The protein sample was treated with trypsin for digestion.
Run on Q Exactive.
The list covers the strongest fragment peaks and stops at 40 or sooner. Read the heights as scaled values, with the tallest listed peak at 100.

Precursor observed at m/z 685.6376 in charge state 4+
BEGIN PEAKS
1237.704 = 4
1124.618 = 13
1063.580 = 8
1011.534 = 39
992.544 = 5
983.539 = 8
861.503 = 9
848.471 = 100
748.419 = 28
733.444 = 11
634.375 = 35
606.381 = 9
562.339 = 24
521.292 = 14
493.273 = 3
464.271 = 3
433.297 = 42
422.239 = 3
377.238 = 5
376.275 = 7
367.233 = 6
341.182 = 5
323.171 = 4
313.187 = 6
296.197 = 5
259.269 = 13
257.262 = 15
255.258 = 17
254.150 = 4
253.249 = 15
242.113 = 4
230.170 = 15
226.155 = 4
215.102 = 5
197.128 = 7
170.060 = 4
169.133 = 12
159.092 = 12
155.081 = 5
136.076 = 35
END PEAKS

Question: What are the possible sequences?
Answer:
1. [+229.1629]-FSGLVDYIISGPVVAMIWEGK[+229.1629] [confident, 99%]

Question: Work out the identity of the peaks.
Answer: y1 +K[+229.1629] 376.275 | y2 +G 433.297 | y3 +E 562.339 | y4 +W 748.419 | y5 +I 861.503 | y6 +M 992.544 | y7 +A 1063.580 | b1 +[+229.1629]-F 377.238 | b2 +S 464.271 | b3 +G 521.292 | b4 +L 634.375 | b5 +V 733.444 | b6 +D 848.471 | b7 +Y 1011.534 | b8 +I 1124.618 | b9 +I 1237.704 | a4 606.381 | a7 983.539 | int. GP 155.081 | int. PV-CO 169.133 | int. PV 197.128 | int. VD 215.102 | int. SGP 242.113 | int. GPV 254.150 | int. PVV 296.197 | int. SGPV 341.182 | int. PVVA 367.233 | Y immonium 136.076 | W immonium 159.092 | tag ion 230.170